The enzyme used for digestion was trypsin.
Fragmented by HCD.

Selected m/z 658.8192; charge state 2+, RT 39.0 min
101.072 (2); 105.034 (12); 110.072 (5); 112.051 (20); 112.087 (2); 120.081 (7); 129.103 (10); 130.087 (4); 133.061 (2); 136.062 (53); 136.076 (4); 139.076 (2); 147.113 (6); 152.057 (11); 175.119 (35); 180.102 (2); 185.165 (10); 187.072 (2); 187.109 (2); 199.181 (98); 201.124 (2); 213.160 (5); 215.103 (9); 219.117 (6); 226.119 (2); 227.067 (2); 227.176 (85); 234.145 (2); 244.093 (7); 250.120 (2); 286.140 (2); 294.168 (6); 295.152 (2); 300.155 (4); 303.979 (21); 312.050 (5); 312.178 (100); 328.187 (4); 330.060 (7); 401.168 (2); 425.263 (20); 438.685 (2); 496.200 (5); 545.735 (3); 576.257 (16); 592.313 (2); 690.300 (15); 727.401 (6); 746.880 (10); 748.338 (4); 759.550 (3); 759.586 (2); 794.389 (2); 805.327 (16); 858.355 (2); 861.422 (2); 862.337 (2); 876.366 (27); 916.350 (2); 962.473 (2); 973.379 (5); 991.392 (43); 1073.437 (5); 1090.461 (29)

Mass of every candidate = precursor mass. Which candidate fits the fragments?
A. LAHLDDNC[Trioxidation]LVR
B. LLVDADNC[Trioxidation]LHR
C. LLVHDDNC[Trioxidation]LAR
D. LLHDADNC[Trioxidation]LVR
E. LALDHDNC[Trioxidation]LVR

Answer: B (LLVDADNC[Trioxidation]LHR). Per candidate, the matched b and y ions number 1 for A, 13 for B, 6 for C, 4 for D and 1 for E.

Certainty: 0.90
Fragment annotation: 175.12 [y1], 312.18 [y2], 425.26 [y3], 576.26 [y4], 690.30 [y5], 805.33 [y6], 876.37 [y7], 438.69 [y7^2], 991.39 [y8], 496.20 [y8^2], 1090.46 [y9], 545.74 [y9^2], 227.18 [b2], 294.17 [y2-H2O], 295.15 [y2-NH3], 858.36 [y7-H2O], 973.38 [y8-H2O], 1073.44 [y9-NH3], 199.18 [a2], 185.17 [LV-CO internal], 187.07 [DA internal], 187.11 [VD-CO internal], 213.16 [LV internal], 215.10 [VD internal], 286.14 [VDA internal], 328.19 [LVD internal], 401.17 [VDAD internal], 110.07 [H immonium], 112.09 [R-NH3 immonium]